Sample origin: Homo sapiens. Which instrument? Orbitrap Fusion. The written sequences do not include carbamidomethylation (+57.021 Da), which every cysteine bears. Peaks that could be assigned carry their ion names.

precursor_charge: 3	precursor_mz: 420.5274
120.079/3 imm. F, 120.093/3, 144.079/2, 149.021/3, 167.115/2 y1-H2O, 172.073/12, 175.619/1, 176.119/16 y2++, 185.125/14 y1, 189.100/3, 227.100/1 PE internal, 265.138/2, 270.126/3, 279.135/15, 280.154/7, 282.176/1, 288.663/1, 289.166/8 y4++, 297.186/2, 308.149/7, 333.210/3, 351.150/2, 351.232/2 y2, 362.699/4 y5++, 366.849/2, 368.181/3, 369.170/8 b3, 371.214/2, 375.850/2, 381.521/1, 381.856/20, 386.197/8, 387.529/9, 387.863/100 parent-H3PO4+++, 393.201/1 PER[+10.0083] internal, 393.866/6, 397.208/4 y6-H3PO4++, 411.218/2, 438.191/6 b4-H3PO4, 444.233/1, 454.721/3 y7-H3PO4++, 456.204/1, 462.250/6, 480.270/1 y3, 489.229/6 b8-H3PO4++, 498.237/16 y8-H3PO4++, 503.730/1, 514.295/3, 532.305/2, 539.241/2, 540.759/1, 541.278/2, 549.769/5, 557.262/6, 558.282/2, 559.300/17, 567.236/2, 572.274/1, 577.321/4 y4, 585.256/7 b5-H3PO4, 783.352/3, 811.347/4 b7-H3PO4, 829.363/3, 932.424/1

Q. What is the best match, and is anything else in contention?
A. R[+10.0083]SDS[+79.9663]FPER[+10.0083]R[+10.0083]
Chance of being right: 99%
Other possibilities: none

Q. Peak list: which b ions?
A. b3.

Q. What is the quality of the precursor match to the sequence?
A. Against the calculated m/z of 420.5272, the error is +0.4 ppm.

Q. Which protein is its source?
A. Negative elongation factor E (NELFE, P18615), residues 248 to 256.